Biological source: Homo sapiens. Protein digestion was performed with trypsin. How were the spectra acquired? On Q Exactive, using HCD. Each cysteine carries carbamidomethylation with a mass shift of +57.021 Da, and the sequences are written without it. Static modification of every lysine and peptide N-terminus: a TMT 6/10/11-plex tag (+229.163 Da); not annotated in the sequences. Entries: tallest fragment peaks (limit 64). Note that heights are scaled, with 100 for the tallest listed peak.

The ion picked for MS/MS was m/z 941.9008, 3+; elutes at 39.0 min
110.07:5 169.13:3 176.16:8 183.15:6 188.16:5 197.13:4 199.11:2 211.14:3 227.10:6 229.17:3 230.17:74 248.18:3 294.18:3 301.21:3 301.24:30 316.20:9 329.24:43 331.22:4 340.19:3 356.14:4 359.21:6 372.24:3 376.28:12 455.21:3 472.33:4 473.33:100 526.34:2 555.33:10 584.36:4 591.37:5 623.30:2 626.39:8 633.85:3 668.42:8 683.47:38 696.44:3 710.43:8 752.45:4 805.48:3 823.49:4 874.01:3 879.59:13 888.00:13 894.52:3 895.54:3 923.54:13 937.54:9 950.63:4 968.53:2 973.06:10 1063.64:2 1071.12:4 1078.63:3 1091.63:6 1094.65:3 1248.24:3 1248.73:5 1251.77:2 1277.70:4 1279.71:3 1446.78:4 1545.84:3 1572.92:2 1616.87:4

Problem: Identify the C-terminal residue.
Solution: It is lysine (K).

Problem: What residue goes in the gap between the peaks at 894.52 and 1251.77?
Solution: The residue matching the gap of 357.25 is lysine (K) with a TMT 6/10/11-plex tag, residue mass 357.26.

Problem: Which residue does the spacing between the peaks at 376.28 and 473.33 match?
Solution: The gap amounts to 97.05; the matching residue is proline (P) at residue mass 97.05.

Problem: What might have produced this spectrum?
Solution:
#1 VPELPEKPAPEEVAPVPIPK	confident, 99%

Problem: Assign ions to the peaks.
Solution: 376.28: y1, 473.33: y2, 683.47: y4, 879.59: y6, 950.63: y7, 1572.92: y13, 329.24: b1, 555.33: b3, 668.42: b4, 894.52: b6, 1251.77: b7, 626.39: b7²⁺, 710.43: b9²⁺, 823.49: b11²⁺, 888.00: b12²⁺, 937.54: b13²⁺, 973.06: b14²⁺, 1071.12: b16²⁺, 301.24: a1, 169.13: internal-PV-CO, 183.15: internal-LP-CO, 197.13: internal-PV, 199.11: internal-PE-CO, 211.14: internal-LP, 227.10: internal-PE, 294.18: internal-PVP, 340.19: internal-PEL, 356.14: internal-PEE, 455.21: internal-PEEV, 584.36: internal-PEK, 623.30: internal-PAPEEV, 752.45: internal-PEKPA, 923.54: internal-PELPEK, 230.17: intact tag

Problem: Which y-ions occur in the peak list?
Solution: y1, y2, y4, y6, y7 and y13.